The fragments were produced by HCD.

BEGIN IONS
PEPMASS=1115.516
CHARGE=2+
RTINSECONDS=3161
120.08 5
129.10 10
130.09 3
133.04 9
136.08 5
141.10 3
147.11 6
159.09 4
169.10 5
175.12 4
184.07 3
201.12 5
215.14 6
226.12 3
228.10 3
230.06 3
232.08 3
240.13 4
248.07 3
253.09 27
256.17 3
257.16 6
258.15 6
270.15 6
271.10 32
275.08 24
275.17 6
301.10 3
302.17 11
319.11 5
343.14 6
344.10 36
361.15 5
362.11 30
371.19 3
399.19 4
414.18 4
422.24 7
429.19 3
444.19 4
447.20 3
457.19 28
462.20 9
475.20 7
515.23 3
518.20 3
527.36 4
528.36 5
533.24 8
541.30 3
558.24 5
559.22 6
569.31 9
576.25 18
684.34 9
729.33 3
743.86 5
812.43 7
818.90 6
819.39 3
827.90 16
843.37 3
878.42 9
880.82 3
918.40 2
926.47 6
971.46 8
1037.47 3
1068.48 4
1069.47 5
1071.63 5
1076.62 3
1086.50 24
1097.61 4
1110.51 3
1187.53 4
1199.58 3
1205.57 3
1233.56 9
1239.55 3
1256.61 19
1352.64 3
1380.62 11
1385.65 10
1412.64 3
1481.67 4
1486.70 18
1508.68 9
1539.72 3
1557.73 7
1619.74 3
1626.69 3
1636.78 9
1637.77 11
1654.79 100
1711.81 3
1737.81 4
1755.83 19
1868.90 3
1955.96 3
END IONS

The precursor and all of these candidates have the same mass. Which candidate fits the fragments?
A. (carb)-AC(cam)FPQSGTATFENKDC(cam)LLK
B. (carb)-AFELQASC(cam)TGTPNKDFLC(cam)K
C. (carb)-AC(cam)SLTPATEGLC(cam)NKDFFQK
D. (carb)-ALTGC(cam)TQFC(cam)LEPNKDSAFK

The answer is C, (carb)-AC(cam)SLTPATEGLC(cam)NKDFFQK.

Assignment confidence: 0.99
Assigned peaks: [(147.11, "y1"), (275.17, "y2"), (422.24, "y3"), (569.31, "y4"), (684.34, "y5"), (812.43, "y6"), (926.47, "y7"), (1086.50, "y8"), (1199.58, "y9"), (1256.61, "y10"), (1385.65, "y11"), (1486.70, "y12"), (743.86, "y12++"), (1557.73, "y13"), (1654.79, "y14"), (827.90, "y14++"), (1755.83, "y15"), (878.42, "y15++"), (1868.90, "y16"), (1955.96, "y17"), (275.08, "b2"), (362.11, "b3"), (475.20, "b4"), (576.25, "b5"), (129.10, "y1-H2O"), (130.09, "y1-NH3"), (257.16, "y2-H2O"), (258.15, "y2-NH3"), (1069.47, "y8-NH3"), (1539.72, "y13-H2O"), (1636.78, "y14-H2O"), (1637.77, "y14-NH3"), (818.90, "y14-H2O++"), (819.39, "y14-NH3++"), (1737.81, "y15-H2O"), (344.10, "b3-H2O"), (457.19, "b4-H2O"), (558.24, "b5-H2O"), (447.20, "a4"), (141.10, "int(PA-CO)"), (169.10, "int(PA)"), (201.12, "int(SL)"), (215.14, "int(LT)"), (230.06, "int(C(cam)S-H2O)"), (248.07, "int(C(cam)S)"), (270.15, "int(TPA)"), (302.17, "int(SLT)"), (343.14, "int(C(cam)SL-H2O)"), (361.15, "int(C(cam)SL)"), (371.19, "int(TPAT)"), (399.19, "int(PATE)"), (462.20, "int(C(cam)SLT)"), (518.20, "int(C(cam)NKD)"), (120.08, "F immonium"), (133.04, "C(cam) immonium")]